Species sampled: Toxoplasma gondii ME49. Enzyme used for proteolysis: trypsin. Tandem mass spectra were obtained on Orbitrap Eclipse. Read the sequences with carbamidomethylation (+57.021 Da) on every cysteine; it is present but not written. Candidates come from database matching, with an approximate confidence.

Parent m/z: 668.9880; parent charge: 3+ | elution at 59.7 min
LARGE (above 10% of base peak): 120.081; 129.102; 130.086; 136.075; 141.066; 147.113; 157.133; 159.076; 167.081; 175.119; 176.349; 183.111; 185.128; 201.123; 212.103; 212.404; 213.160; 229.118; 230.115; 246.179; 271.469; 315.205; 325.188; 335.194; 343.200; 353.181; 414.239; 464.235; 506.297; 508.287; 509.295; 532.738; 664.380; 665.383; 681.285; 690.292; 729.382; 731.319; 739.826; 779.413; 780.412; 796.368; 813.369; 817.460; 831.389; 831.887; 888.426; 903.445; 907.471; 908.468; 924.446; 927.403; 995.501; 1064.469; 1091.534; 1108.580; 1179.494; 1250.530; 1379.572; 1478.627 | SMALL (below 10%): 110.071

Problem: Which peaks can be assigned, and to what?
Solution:
| m/z | ion |
|---|---|
| 147.11 | y1 |
| 335.19 | y3 |
| 464.24 | y4 |
| 813.37 | y7 |
| 927.40 | y8 |
| 1064.47 | y9 |
| 532.74 | y9^2+ |
| 1179.49 | y10 |
| 1250.53 | y11 |
| 1379.57 | y12 |
| 690.29 | y12^2+ |
| 1478.63 | y13 |
| 739.83 | y13^2+ |
| 796.37 | y14^2+ |
| 831.89 | y15^2+ |
| 888.43 | y16^2+ |
| 159.08 | b2 |
| 230.12 | b3 |
| 343.20 | b4 |
| 414.24 | b5 |
| 129.10 | y1-H2O |
| 130.09 | y1-NH3 |
| 681.29 | y12-H2O^2+ |
| 731.32 | y13-NH3^2+ |
| 141.07 | b2-H2O |
| 212.10 | b3-H2O |
| 325.19 | b4-H2O |
| 315.21 | a4 |
| 157.13 | int(AL-CO) |
| 185.13 | int(AL) |
| 201.12 | int(VE-CO) |
| 213.16 | int(IV) |
| 229.12 | int(VE) |
| 110.07 | imm. H |
| 136.08 | imm. Y |

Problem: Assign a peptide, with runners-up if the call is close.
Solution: ASALAIVEADHNAYDESTK (prob. 99%)

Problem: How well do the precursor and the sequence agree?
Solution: The computed m/z is 668.9885; the error is therefore -0.7 ppm.

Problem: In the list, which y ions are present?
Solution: y1, y3, y4, y7, y8, y9, y10, y11, y12, y13, y14, y15 and y16.

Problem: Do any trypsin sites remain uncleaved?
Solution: Count: 0.